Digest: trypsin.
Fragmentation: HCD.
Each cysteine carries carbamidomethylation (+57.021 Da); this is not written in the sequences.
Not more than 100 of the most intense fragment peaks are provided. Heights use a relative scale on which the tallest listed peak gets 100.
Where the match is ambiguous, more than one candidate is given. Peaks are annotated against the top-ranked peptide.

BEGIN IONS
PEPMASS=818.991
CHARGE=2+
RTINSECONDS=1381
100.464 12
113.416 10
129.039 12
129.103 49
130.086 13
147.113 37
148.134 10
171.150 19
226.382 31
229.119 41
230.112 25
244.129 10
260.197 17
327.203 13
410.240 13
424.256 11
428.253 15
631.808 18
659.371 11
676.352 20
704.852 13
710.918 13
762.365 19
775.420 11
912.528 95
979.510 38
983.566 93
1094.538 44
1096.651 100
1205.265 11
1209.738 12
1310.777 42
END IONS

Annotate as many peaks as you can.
{"147.11": "y1 +K", "659.37": "y6", "912.53": "y8 +PR", "983.57": "y9 +A", "1096.65": "y10 +L", "1209.74": "y11 +L", "1310.78": "y12 +T", "327.20": "b3 +VVQ", "428.25": "b4 +T", "129.10": "y1-H2O", "130.09": "y1-NH3", "710.92": "y13-H2O²⁺", "410.24": "b4-H2O", "171.15": "a2", "230.11": "internal QT"}

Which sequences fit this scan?
VVQTLLAPRPLQSSK
Estimated confidence: high, 99%